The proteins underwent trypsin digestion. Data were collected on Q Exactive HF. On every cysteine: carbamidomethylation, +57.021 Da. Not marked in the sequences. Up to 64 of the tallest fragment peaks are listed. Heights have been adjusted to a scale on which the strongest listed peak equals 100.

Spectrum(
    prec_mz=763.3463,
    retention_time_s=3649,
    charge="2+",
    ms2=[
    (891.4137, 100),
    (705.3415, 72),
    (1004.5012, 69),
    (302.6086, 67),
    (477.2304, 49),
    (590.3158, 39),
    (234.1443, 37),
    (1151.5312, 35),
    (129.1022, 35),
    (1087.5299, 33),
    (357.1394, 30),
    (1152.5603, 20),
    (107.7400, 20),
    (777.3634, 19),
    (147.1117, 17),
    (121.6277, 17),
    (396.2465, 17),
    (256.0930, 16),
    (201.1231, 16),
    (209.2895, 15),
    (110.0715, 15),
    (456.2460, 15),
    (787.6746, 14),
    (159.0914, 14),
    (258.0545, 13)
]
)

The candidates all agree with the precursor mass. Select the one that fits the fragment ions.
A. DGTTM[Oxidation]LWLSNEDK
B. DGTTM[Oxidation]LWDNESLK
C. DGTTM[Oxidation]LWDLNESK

Pick C, DGTTM[Oxidation]LWDLNESK. Matched b and y ions: 5 for A, 6 for B and 8 for C.

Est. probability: 99%
Peak labels:
mz,ion
147.1117,y1
234.1443,y2
477.2304,y4
590.3158,y5
705.3415,y6
891.4137,y7
1004.5012,y8
1151.5312,y9
129.1022,y1-H2O
256.0930,b3-H2O
357.1394,b4-H2O
159.0914,immonium W